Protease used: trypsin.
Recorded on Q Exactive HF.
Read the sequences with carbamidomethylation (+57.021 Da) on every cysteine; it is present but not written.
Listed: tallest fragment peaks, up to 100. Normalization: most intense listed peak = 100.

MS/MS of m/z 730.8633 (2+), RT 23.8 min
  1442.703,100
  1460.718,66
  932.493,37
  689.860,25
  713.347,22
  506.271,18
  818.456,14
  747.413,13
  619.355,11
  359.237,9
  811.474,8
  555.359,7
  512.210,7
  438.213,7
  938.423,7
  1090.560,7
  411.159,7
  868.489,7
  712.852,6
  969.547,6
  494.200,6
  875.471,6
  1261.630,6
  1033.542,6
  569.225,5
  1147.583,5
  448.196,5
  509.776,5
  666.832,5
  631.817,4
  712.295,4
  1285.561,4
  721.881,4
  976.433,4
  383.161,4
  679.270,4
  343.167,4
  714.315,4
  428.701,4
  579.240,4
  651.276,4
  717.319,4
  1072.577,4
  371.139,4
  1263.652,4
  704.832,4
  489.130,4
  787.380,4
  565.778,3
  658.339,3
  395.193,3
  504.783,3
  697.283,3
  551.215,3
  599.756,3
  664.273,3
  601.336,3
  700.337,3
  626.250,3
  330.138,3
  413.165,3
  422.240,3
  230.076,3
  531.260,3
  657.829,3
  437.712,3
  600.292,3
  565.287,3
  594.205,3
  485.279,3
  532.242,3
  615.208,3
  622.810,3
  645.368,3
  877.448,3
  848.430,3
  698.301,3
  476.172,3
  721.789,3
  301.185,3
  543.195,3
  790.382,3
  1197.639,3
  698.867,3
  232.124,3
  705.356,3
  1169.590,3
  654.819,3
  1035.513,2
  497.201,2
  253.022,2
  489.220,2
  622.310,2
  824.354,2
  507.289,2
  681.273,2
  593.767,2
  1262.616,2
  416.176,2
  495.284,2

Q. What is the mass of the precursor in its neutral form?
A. 1459.712 Da, found by subtracting 1.00728 from the m/z and multiplying the difference by 2.

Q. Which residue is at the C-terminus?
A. Arginine (R)

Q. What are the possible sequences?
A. QAGGGGTGGAQLM[Oxidation]ALR
Estimated confidence: 0.99

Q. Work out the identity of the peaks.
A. 1460.72 -> precursor | 932.49 -> y9 | 506.27 -> y4 | 818.46 -> y7 | 747.41 -> y6 | 619.36 -> y5 | 359.24 -> y3 | 811.47 -> y8-CH4SO | 555.36 -> y5-CH4SO | 512.21 -> b7-NH3 | 938.42 -> b12-NH3 | 1090.56 -> y11 | 411.16 -> b6-NH3 | 868.49 -> y9-CH4SO | 969.55 -> y10-CH4SO | 875.47 -> y8 | 1261.63 -> y14 | 1033.54 -> y10 | 569.23 -> b8-NH3 | 1147.58 -> y12 | 666.83 -> y15++ | 714.32 -> b10 | 565.78 -> y12-NH3++ | 697.28 -> b10-NH3 | 626.25 -> b9-NH3 | 657.83 -> y15-H2O++ | 565.29 -> y12-H2O++ | 622.81 -> y14-NH3++ | 698.87 -> precursor-CH4SO++ | 622.31 -> y14-H2O++ | 824.35 -> b11-H2O